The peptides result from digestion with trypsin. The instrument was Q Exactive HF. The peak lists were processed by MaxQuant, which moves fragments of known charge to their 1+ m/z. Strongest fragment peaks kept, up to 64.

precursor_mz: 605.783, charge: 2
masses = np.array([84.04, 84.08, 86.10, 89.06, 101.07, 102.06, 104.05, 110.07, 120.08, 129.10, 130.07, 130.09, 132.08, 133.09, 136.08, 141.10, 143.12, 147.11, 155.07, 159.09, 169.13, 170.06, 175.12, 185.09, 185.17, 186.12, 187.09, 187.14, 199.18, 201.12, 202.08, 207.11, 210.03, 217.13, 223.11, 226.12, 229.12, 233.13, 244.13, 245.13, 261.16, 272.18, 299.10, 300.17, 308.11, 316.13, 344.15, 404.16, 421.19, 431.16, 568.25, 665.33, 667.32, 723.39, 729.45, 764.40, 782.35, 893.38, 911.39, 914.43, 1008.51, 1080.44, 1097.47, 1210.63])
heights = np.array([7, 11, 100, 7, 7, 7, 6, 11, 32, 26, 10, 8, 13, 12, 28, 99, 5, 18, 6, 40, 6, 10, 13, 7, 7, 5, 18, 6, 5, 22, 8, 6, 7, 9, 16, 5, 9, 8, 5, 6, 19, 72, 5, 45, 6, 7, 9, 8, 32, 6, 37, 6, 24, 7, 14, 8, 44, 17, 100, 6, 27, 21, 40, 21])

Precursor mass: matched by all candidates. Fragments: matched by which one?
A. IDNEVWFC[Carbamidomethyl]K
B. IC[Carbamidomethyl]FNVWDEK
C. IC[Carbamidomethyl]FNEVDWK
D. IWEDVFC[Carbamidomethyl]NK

IWEDVFC[Carbamidomethyl]NK, choice D. The b and y ions that match come to 3 for A, 3 for B, 3 for C and 9 for D.

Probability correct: 0.99
Marked peaks: 86.10 = imm. L/I, 911.39 = y7, 272.18 = a2, 300.17 = b2, 782.35 = y6, 1097.47 = y8, 159.09 = imm. W, 568.25 = y4, 120.08 = imm. F, 421.19 = y3, 129.10 = y1-H2O, 667.32 = y5, 1080.44 = y8-NH3, 261.16 = y2, 147.11 = y1, 893.38 = y7-H2O, 84.08 = imm. K-NH3, 344.15 = EDV internal, 404.16 = y3-NH3, 130.09 = y1-NH3, 316.13 = WE internal, 102.06 = imm. E, 84.04 = imm. E-H2O, 308.11 = FC[Carbamidomethyl] internal, 431.16 = WED internal, 244.13 = y2-NH3